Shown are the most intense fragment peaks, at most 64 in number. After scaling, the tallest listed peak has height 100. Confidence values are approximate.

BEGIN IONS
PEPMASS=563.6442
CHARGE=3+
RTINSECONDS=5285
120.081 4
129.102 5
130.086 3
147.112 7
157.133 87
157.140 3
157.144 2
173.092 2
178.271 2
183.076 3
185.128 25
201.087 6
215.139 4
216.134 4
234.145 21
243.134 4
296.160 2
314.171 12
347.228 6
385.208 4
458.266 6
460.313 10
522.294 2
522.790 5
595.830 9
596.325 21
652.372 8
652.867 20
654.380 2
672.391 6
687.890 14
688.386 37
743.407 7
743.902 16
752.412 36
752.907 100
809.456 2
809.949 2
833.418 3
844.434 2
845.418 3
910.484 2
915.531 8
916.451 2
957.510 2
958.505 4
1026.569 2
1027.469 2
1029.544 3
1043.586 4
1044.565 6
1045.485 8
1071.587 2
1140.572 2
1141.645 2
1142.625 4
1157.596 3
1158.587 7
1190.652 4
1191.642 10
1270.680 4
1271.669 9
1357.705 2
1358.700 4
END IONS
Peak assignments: 120.081 = imm F; 129.102 = y1-H2O; 130.086 = y1-NH3; 147.112 = y1; 157.133 = a2; 173.092 = int. EA-CO; 183.076 = int. EA-H2O; 185.128 = b2; 201.087 = int. EA; 215.139 = int. IE-CO; 216.134 = y2-H2O; 234.145 = y2; 243.134 = int. IE; 296.160 = b3-H2O; 314.171 = b3; 347.228 = y3; 385.208 = b4; 458.266 = y8++; 460.313 = y4; 522.790 = y9++; 596.325 = y10++; 652.867 = y11++; 654.380 = y6-H2O; 672.391 = y6; 688.386 = y12++; 743.902 = y13-H2O++; 752.907 = y13++; 809.456 = y14++; 915.531 = y8; 1026.569 = y9-H2O; 1044.565 = y9; 1191.642 = y10
Peptide: AIEALFQ[Deamidated]SRPDILSK, very high
PTMs: deamidation on Q7 | Formula: C76H125N19O24 | Bond coverage: 12 of 14 | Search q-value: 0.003 | Observed mass: 1687.911 Da

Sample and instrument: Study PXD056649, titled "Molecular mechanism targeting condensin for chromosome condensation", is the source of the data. Species sampled: Saccharomyces cerevisiae. Proteins were proteolysed with trypsin. Source instrument: Orbitrap Fusion Lumos.